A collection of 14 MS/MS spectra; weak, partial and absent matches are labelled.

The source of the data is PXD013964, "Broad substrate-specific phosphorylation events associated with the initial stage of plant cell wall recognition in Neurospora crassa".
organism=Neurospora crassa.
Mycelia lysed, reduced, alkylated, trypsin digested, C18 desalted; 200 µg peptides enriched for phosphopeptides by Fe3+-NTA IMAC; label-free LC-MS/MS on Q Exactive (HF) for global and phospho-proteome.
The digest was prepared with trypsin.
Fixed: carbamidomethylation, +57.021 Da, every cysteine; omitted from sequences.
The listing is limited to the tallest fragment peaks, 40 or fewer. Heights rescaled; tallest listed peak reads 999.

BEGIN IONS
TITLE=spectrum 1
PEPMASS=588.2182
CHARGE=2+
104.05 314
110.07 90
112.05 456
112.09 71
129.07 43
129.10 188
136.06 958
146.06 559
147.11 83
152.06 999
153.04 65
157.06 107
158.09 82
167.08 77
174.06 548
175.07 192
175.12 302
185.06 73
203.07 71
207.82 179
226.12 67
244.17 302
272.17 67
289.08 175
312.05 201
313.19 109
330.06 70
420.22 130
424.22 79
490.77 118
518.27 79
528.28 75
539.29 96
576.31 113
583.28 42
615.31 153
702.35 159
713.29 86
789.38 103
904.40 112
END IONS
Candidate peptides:
1. (ac)-MDSSSSQS(ph)PK, highly likely
Modifications: acetylation on the N-terminus and phosphorylation on S8
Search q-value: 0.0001
Measured neutral mass: 1174.422 Da
Marked peaks: imm(M) = 104.05; y1-H2O = 129.10; a1 = 146.06; y1 = 147.11; b1 = 174.06; y2 = 244.17; b2 = 289.08; y3-H3PO4 = 313.19; y5-H3PO4 = 528.28; y6-H3PO4 = 615.31; y7-H3PO4 = 702.35; y6 = 713.29; y8-H3PO4 = 789.38; y9-H3PO4 = 904.40

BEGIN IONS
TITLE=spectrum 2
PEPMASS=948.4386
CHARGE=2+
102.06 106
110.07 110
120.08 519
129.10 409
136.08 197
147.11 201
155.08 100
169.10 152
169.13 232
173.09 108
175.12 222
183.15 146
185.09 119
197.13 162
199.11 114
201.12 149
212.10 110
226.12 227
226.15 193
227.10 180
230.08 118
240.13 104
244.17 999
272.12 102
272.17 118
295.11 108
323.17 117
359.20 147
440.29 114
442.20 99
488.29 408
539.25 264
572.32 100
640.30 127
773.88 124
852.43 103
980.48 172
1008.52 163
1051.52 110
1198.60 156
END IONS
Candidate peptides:
1. TSTAS(ph)GIFAGAGSGYPFPK, about even
2. TST(ph)ASGIFAGAGSGYPFPK, less likely
3. TS(ph)TASGIFAGAGSGYPFPK, less likely
4. T(ph)STASGIFAGAGSGYPFPK, less likely
Localization is not certain.
Measured neutral mass: 1894.863 Da
Marked peaks, taking the likeliest candidate: imm(F) = 120.08; y1-H2O = 129.10; imm(Y) = 136.08; y1 = 147.11; y2-H2O = 226.15; y2 = 244.17; b3-H2O = 272.12; y4 = 488.29; y8 = 852.43; y10 = 980.48; y11 = 1051.52; y12 = 1198.60

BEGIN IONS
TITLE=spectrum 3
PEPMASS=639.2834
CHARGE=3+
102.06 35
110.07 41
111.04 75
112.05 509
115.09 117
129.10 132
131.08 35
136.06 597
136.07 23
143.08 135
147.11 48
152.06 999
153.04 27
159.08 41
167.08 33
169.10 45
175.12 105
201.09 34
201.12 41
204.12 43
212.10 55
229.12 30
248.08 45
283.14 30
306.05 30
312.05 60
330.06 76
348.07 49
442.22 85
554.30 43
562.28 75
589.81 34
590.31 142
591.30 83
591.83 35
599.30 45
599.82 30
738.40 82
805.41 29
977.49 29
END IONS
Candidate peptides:
1. AAAS(ph)ASAEAEATDKPSGSSK, about even
2. AAASAS(ph)AEAEATDKPSGSSK, less likely
Localization is not certain.
Measured neutral mass: 1914.828 Da
Marked peaks, taking the likeliest candidate: imm(E) = 102.06; a2 = 115.09; y1-H2O = 129.10; b2 = 143.08; y1 = 147.11; b4-H3PO4 = 283.14; y6 = 562.28; y8 = 805.41; y10 = 977.49

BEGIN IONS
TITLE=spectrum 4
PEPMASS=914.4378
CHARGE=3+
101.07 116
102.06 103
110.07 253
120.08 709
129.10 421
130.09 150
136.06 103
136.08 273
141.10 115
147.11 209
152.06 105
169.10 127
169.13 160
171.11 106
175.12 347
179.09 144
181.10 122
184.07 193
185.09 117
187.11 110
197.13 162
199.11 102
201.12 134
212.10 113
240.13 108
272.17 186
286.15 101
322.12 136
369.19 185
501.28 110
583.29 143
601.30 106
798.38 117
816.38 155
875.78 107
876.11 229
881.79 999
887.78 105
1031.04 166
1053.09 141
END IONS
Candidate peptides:
1. RETVDTNPFPSSAVAS(ph)PTTAGRFPR, less likely
2. RET(ph)VDTNPFPSSAVASPTTAGRFPR, less likely
3. RETVDTNPFPSS(ph)AVASPTTAGRFPR, less likely
4. RETVDTNPFPS(ph)SAVASPTTAGRFPR, less likely
Localization is not certain.
Measured neutral mass: 2740.292 Da
Marked peaks, taking the likeliest candidate: imm(E) = 102.06; imm(F) = 120.08; internal-AV = 171.11; y1 = 175.12; internal-PT-H2O = 181.10; internal-PS = 185.09; internal-PT = 199.11; internal-TV = 201.12; internal-NP = 212.10; y2 = 272.17; b2 = 286.15; b3-H2O = 369.19; b5-H2O = 583.29; b5 = 601.30; b7-H2O = 798.38; b7 = 816.38; parent-H3PO4+++ = 881.79

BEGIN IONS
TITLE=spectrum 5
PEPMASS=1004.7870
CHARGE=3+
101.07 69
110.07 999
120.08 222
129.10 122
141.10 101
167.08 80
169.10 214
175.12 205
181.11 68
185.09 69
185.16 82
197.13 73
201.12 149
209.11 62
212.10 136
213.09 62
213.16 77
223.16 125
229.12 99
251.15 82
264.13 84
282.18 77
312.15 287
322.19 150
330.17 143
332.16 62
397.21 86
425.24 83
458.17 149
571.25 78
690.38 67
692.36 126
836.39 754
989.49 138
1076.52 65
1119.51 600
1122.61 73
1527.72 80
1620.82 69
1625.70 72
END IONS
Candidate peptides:
1. EPAPS(ph)YRQSFDTLAHIPADPNSSEFR, less likely
2. EPAPSY(ph)RQSFDTLAHIPADPNSSEFR, less likely
3. EPAPSYRQS(ph)FDTLAHIPADPNSSEFR, less likely
4. EPAPSYRQSFDT(ph)LAHIPADPNSSEFR, less likely
Localization is not certain.
Measured neutral mass: 3011.339 Da
Marked peaks, taking the likeliest candidate: imm(Q) = 101.07; imm(H) = 110.07; imm(F) = 120.08; internal-PA-CO = 141.10; internal-PA = 169.10; y1 = 175.12; internal-DP-CO = 185.09; internal-PN = 212.10; internal-DP = 213.09; internal-HI-CO = 223.16; internal-HI = 251.15; internal-IPA = 282.18; internal-DTL-H2O = 312.15; y2 = 322.19; internal-DTL = 330.17; internal-IPAD = 397.21; y7 = 836.39; y10 = 1119.51; b14-H2O = 1625.70

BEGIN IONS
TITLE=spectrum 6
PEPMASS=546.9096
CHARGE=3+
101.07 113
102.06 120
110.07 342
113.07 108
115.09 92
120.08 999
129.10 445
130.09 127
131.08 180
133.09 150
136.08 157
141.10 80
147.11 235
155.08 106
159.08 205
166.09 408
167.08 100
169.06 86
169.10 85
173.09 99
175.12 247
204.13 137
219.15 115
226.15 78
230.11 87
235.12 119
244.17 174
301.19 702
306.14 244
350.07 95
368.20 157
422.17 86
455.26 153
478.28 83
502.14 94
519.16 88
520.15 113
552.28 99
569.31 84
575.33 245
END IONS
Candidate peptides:
1. QGTSTLVGT(ph)FS(ph)VPGK, less likely
2. QGTS(ph)TLVGT(ph)FSVPGK, less likely
3. QGT(ph)STLVGT(ph)FSVPGK, less likely
4. QGTST(ph)LVGT(ph)FSVPGK, less likely
Localization is not certain.
Measured neutral mass: 1637.707 Da
Marked peaks, taking the likeliest candidate: a1 = 101.07; imm(F) = 120.08; y1-H2O = 129.10; y1-NH3 = 130.09; y1 = 147.11; b2-NH3 = 169.06; y2 = 204.13; y3 = 301.19

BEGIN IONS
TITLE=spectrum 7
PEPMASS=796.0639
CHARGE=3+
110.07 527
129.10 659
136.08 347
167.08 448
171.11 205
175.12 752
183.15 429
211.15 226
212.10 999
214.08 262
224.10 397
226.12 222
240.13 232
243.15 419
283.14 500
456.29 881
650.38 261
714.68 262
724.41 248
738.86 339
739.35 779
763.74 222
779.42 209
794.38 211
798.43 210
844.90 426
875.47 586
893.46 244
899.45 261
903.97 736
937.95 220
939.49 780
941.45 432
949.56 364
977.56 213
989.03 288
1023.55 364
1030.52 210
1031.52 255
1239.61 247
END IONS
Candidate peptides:
1. KNS(ph)VAGPGPNAAAQAAVTAAMRPR, highly likely
Modifications: phosphorylation on S3
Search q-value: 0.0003
Measured neutral mass: 2385.170 Da
Marked peaks: y1 = 175.12; internal-GPG = 212.10; b2-NH3 = 226.12; b2 = 243.15; internal-PNA = 283.14; y16++ = 798.43; y18++ = 875.47; y19++ = 903.97; y20++ = 939.49; y21++ = 989.03; y22-H3PO4++ = 1023.55

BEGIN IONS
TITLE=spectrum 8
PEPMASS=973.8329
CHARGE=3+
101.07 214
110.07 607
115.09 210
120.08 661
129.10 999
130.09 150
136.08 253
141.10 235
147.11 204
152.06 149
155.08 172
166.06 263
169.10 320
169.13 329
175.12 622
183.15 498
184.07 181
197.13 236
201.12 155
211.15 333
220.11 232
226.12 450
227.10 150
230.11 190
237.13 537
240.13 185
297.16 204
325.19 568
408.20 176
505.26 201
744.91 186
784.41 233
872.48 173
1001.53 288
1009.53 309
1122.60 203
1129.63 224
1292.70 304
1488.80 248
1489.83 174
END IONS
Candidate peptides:
1. VHGGGPPIS(ph)PGAPLNPVYKEENVEILR, highly likely
Modifications: phosphorylation on S9
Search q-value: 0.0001
Measured neutral mass: 2918.477 Da
Marked peaks: imm(H) = 110.07; imm(Y) = 136.08; y1 = 175.12; internal-PGA = 226.12; b2 = 237.13; internal-PLN = 325.19; b5 = 408.20; b6 = 505.26; y12++ = 744.91; b9-H3PO4 = 784.41; y7 = 872.48; y8 = 1001.53; b12-H3PO4 = 1009.53; y9 = 1129.63; y10 = 1292.70; y12 = 1488.80

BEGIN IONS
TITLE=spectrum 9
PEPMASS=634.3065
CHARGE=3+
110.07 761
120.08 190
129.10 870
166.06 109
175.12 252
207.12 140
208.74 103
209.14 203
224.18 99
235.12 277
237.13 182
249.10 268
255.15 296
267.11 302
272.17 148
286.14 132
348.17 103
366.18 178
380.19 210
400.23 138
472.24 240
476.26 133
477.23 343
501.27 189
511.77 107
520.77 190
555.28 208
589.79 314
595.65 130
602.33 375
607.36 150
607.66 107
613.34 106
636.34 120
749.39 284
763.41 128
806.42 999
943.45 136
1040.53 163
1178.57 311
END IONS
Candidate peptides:
1. KLEHVSS(ph)PHGFTTGAPR, highly likely
2. KLEHVS(ph)SPHGFTTGAPR, less likely
Localization is not certain.
Modifications: phosphorylation on S7
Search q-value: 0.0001
Measured neutral mass: 1899.898 Da
Marked peaks, taking the likeliest candidate: imm(H) = 110.07; imm(F) = 120.08; y1 = 175.12; internal-PH-CO = 207.12; internal-HV-CO = 209.14; b2-H2O = 224.18; internal-PH = 235.12; internal-HV = 237.13; internal-EH-H2O = 249.10; y2-NH3 = 255.15; internal-EH = 267.11; y2 = 272.17; internal-EHV-H2O = 348.17; internal-EHV = 366.18; internal-LEH = 380.19; y4 = 400.23; y9++ = 472.24; y5 = 501.27; y10-H2O++ = 511.77; y10++ = 520.77; y11-H3PO4++ = 555.28; y6 = 602.33; b5 = 607.36; y7 = 749.39; b7-H3PO4 = 763.41; y8 = 806.42; y10 = 1040.53

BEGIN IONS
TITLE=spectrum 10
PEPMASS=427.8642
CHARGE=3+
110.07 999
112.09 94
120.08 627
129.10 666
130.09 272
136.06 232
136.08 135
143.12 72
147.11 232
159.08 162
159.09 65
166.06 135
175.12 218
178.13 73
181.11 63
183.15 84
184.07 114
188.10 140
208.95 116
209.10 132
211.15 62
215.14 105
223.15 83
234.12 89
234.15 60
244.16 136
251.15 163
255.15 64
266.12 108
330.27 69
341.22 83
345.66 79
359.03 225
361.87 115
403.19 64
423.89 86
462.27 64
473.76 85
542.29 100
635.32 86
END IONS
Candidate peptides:
1. LHAGHAFS(ph)FSK, highly likely
Modifications: phosphorylation on S8
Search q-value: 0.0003
Measured neutral mass: 1280.571 Da
Marked peaks: imm(H) = 110.07; imm(F) = 120.08; y1-H2O = 129.10; y1-NH3 = 130.09; y1 = 147.11; a2 = 223.15; y2 = 234.15; b2 = 251.15; internal-HAG = 266.12

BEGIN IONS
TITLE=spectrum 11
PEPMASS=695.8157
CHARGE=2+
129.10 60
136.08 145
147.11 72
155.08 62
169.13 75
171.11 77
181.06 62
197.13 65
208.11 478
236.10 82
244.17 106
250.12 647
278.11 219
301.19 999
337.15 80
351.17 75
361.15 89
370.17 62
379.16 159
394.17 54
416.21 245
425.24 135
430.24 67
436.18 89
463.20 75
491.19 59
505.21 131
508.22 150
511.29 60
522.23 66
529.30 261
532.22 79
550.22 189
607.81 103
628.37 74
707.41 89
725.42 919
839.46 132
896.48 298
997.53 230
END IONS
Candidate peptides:
1. (ac)-SS(ph)PTGNPVLDGPK, highly likely
2. (ac)-S(ph)SPTGNPVLDGPK, less likely
Localization is not certain.
Modifications: acetylation on the N-terminus and phosphorylation on S2
Measured neutral mass: 1389.617 Da
Marked peaks, taking the likeliest candidate: y1-H2O = 129.10; y1 = 147.11; internal-GP = 155.08; internal-PV-CO = 169.13; internal-PV = 197.13; y2 = 244.17; y3 = 301.19; internal-PTGN = 370.17; y4 = 416.21; internal-PVLD = 425.24; y5-H2O = 511.29; y5 = 529.30; y6 = 628.37; y7-H2O = 707.41; y7 = 725.42; y8 = 839.46; y9 = 896.48; y10 = 997.53

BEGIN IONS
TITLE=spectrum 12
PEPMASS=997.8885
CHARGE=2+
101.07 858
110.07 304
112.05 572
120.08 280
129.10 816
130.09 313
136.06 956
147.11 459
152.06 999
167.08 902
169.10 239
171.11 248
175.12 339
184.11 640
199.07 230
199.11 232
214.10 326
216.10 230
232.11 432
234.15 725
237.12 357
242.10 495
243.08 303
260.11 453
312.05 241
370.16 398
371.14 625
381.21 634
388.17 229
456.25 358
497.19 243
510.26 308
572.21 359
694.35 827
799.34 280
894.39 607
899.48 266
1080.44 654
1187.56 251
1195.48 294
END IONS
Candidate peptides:
1. QMQSGGLDGEGS(ph)EEEFSK, almost certain
Modifications: phosphorylation on S12
Measured neutral mass: 1993.762 Da
Marked peaks: a1 = 101.07; imm(F) = 120.08; y1-H2O = 129.10; y1-NH3 = 130.09; y1 = 147.11; internal-GL = 171.11; internal-QS = 216.10; a2 = 232.11; y2 = 234.15; b2-H2O = 242.10; b2-NH3 = 243.08; b2 = 260.11; b3-H2O = 370.16; b3-NH3 = 371.14; y3 = 381.21; b3 = 388.17; y4 = 510.26; b6-NH3 = 572.21; b8-H2O = 799.34; y8-H3PO4 = 894.39; y10-H3PO4 = 1080.44; y11-H3PO4 = 1195.48

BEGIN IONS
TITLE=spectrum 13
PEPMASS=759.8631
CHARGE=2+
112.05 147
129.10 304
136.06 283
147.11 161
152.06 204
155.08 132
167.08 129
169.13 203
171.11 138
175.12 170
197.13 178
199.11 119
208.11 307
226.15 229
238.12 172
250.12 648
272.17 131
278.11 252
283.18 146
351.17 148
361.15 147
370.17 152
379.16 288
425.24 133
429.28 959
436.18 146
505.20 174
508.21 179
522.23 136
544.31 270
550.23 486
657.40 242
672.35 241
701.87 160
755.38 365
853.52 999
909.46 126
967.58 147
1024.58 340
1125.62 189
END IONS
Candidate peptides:
1. (ac)-SS(ph)PTGNPVLDGPKK, more likely than not
2. (ac)-S(ph)SPTGNPVLDGPKK, less likely
Localization is not certain.
Measured neutral mass: 1517.712 Da
Marked peaks, taking the likeliest candidate: y1-H2O = 129.10; y1 = 147.11; internal-GPK = 283.18; internal-PTGN = 370.17; internal-PVLD = 425.24; y4 = 429.28; y5 = 544.31; y6 = 657.40; y8 = 853.52; y10 = 1024.58; y11 = 1125.62

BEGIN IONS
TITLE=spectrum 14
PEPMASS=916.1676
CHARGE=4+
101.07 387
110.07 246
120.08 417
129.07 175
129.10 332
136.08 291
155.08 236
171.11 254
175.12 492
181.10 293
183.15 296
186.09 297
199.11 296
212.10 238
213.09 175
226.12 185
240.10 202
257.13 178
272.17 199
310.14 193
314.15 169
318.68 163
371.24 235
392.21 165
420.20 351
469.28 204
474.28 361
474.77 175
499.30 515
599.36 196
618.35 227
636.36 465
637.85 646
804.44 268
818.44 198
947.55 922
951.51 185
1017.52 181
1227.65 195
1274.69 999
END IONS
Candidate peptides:
1. AAS(ph)AHPQDSGQGQQQGPGSTGTAGMPTEPTLHGAPVR, more likely than not
2. AASAHPQDS(ph)GQGQQQGPGSTGTAGMPTEPTLHGAPVR, less likely
Localization is not certain.
Measured neutral mass: 3660.641 Da
Marked peaks, taking the likeliest candidate: imm(Q) = 101.07; imm(H) = 110.07; internal-AG = 129.07; internal-GP = 155.08; internal-PT-CO = 171.11; y1 = 175.12; internal-PT-H2O = 181.10; internal-GQ = 186.09; internal-PT = 199.11; b3-H3PO4 = 212.10; internal-PQ = 226.12; internal-QQ = 257.13; internal-QGQ = 314.15; y6++ = 318.68; y3 = 371.24; b5-H3PO4 = 420.20; y9++ = 474.28; y5 = 499.30; y6 = 636.36; y12++ = 637.85; y9 = 947.55; y21++ = 1017.52; y12 = 1274.69